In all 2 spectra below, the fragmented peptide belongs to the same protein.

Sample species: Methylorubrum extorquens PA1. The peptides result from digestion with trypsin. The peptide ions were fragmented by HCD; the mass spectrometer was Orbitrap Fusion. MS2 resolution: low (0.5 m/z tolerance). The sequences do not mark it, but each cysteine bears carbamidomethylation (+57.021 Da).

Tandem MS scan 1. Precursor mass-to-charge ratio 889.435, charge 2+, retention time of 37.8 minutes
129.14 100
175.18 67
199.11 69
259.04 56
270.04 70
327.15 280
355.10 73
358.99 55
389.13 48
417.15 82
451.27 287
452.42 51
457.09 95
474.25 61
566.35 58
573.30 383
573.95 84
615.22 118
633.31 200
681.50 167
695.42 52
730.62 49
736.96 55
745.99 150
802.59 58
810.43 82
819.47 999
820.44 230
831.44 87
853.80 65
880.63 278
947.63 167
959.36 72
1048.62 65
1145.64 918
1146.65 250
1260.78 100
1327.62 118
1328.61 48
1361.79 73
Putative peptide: ASEETDPTKPGVDIYR
Estimated probability: 99%
Not ruled out: none
Fragment annotation:
175.18,y1
270.04,b3-H2O
389.13,a4
417.15,b4
451.27,y3
452.42,y3 13C
474.25,y8++
566.35,y4
573.30,y10++
615.22,b6-H2O
633.31,b6
681.50,y12++
736.96,y13-H2O++
745.99,y13++
810.43,y14++
819.47,y7
820.44,y7 13C
831.44,b8
853.80,y15++
880.63,precursor-H2O++
947.63,y8
959.36,b9
1048.62,y9
1145.64,y10
1146.65,y10 13C
1260.78,y11
1327.62,b13
1328.61,b13 13C
1361.79,y12

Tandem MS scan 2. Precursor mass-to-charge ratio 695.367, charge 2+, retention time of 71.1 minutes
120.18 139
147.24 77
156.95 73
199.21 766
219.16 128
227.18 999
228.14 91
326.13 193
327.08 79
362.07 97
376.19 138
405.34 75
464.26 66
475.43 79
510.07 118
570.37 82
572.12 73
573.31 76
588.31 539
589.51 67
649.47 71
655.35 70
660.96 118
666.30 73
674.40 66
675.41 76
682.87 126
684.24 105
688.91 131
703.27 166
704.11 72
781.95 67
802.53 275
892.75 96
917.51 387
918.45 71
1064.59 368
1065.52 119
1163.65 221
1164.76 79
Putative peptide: LIVFDVDPDTGAK
Estimated probability: 99%
Not ruled out: none
Fragment annotation:
120.18,immonium F
147.24,y1
199.21,a2
227.18,b2
326.13,b3
376.19,y4
570.37,b5-H2O
573.31,y11-H2O++
588.31,y6 or b5
703.27,y7
704.11,y7 13C
802.53,b7 or y8
917.51,y9
918.45,y9 13C
1064.59,y10
1065.52,y10 13C
1163.65,y11
1164.76,y11 13C

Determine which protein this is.
DNA-directed RNA polymerase subunit beta (rpoB, A9W8N8).

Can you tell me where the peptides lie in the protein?
LIVFDVDPDTGAK (106-118), ASEETDPTKPGVDIYR (744-759).

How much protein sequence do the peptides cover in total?
Covered: 29 of 1376 residues = 2%.